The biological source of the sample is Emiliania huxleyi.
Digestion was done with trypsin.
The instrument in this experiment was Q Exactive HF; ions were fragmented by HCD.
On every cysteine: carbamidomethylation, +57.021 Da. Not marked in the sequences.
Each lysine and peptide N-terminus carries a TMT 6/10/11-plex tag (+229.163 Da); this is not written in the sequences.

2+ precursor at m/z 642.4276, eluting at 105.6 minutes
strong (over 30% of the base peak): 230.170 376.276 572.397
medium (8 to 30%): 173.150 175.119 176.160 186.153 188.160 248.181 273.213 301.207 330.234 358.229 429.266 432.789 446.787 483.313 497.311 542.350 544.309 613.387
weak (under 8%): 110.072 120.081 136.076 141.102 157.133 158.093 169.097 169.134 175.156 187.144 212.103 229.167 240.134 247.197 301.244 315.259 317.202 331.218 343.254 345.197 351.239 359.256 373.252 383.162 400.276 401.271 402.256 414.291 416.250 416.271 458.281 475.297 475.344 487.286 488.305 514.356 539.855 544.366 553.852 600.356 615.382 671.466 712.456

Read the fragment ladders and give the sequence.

Precursor m/z 642.4276, charge 2+, neutral mass 1282.841 Da.

y series, read from the C-terminus, starting from water plus a proton (19.018):
y1 376.276: +357.258 = K(+229.16)
y2 475.344: +99.068 = V
y3 572.397: +97.053 = P
y4 671.466: +99.069 = V
Beyond the last y ion, up to the whole peptide (MH+): 612.38 = residues left unassigned

b series, N-terminal residue first, counted from a proton (1.007):
b1 358.229: +357.222 = Q with the terminal +229.16
b2 429.266: +71.037 = A
b3 542.350: +113.084 = L/I
b4 613.387: +71.037 = A
b5 712.456: +99.069 = V
Spacing between the final b ion and MH+ minus water: 553.38 = residues left unassigned

QALAVPVK is the matched peptide, and its calculated mass is 1282.838 Da. The mass differences alone cannot distinguish L from I.

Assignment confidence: 99%
Fragment ions: 230.17 cleaved tag, 330.23 a1+, 358.23 b1+, 376.28 y1+, 401.27 a2+, 429.27 b2+, 475.34 y2+, 514.36 a3+, 542.35 b3+, 572.40 y3+, 613.39 b4+, 671.47 y4+, 712.46 b5+